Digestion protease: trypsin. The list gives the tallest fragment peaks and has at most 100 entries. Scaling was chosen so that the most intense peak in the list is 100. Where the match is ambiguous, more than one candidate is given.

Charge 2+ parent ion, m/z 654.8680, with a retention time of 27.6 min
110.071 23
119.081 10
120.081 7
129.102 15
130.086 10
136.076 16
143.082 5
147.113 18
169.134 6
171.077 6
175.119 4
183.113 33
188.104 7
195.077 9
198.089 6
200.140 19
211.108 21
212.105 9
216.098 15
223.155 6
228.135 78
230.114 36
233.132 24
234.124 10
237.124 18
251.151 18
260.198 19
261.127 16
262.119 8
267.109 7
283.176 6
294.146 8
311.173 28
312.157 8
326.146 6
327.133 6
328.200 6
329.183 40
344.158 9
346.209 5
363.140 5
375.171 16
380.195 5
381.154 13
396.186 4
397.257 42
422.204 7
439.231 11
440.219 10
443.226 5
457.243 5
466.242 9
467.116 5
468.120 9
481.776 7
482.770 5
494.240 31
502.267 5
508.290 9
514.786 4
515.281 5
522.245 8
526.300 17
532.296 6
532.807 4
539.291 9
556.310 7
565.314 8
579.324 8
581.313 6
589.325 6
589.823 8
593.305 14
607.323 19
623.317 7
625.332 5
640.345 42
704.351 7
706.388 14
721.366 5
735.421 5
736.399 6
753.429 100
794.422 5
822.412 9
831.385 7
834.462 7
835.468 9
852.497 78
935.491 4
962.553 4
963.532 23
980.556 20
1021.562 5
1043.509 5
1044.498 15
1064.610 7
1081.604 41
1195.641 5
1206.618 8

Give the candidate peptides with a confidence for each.
LNTQVLNEHLK (0.99)

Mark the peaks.
* 147.113 = y1
* 260.198 = y2
* 397.257 = y3
* 526.300 = y4
* 640.345 = y5
* 753.429 = y6
* 852.497 = y7
* 980.556 = y8
* 1081.604 = y9
* 1195.641 = y10
* 228.135 = b2
* 329.183 = b3
* 457.243 = b4
* 556.310 = b5
* 129.102 = y1-H2O
* 130.086 = y1-NH3
* 508.290 = y4-H2O
* 623.317 = y5-NH3
* 735.421 = y6-H2O
* 736.399 = y6-NH3
* 835.468 = y7-NH3
* 962.553 = y8-H2O
* 963.532 = y8-NH3
* 481.776 = y8-H2O^2
* 532.296 = y9-H2O^2
* 589.325 = y10-H2O^2
* 211.108 = b2-NH3
* 311.173 = b3-H2O
* 312.157 = b3-NH3
* 439.231 = b4-H2O
* 440.219 = b4-NH3
* 200.140 = a2
* 188.104 = int(NT-CO)
* 198.089 = int(NT-H2O)
* 212.105 = int(TQ-H2O)
* 216.098 = int(NT)
* 223.155 = int(HL-CO)
* 230.114 = int(TQ)
* 251.151 = int(HL)
* 267.109 = int(EH)
* 326.146 = int(NTQ-H2O)
* 344.158 = int(NTQ)
* 363.140 = int(NEH-H2O)
* 380.195 = int(EHL)
* 381.154 = int(NEH)
* 443.226 = int(NTQV)
* 494.240 = int(LNEH)
* 110.071 = H immonium
* 589.823 = y10-H2O^2 13C

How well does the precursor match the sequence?
The calculated m/z is 654.8672, so the error is +1.3 ppm.